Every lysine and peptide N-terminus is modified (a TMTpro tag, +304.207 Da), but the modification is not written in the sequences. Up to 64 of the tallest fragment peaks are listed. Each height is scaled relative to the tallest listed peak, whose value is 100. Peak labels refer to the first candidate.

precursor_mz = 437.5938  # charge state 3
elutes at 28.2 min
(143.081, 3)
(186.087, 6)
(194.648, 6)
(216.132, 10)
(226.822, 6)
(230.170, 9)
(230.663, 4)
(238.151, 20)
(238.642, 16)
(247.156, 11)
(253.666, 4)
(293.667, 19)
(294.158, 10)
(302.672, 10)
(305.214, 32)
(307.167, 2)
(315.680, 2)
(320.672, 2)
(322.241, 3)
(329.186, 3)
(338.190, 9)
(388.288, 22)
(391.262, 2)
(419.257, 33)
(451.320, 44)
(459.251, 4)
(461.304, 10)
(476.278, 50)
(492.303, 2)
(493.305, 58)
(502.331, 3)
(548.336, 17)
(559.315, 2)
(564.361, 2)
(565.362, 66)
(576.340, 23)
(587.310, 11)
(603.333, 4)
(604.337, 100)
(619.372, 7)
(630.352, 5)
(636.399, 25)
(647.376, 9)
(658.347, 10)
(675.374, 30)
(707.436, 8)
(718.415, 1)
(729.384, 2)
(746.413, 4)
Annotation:
y1 +K: 451.320
y2 +N: 565.362
y3 +A: 636.399
y4 +A: 707.436
b1 +N: 419.257
b2 +G: 476.278
b3 +Q: 604.337
b4 +A: 675.374
b5 +A: 746.413
y2-17: 548.336
y3-17: 619.372
b2-17: 459.251
b3-17: 587.310
b4-17: 658.347
b5-17: 729.384
a1: 391.262
a3: 576.340
a4: 647.376
a5: 718.415
int(AA): 143.081
int(GQ): 186.087
intact tag: 305.214
Candidate sequences: {"NGQAANK": "99%"}
Mods: only the fixed ones
Formula: C43[13C]14H97N13[15N]4O17
Monoisotopic mass: 1309.7599 Da
Precursor error: -0.3 ppm
Backbone bonds with an ion: 6 of 6
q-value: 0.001
Measured neutral mass: 1309.760 Da
Order taken from the database: none

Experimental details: The digesting enzyme was trypsin. For these measurements the instrument was Orbitrap Fusion Lumos.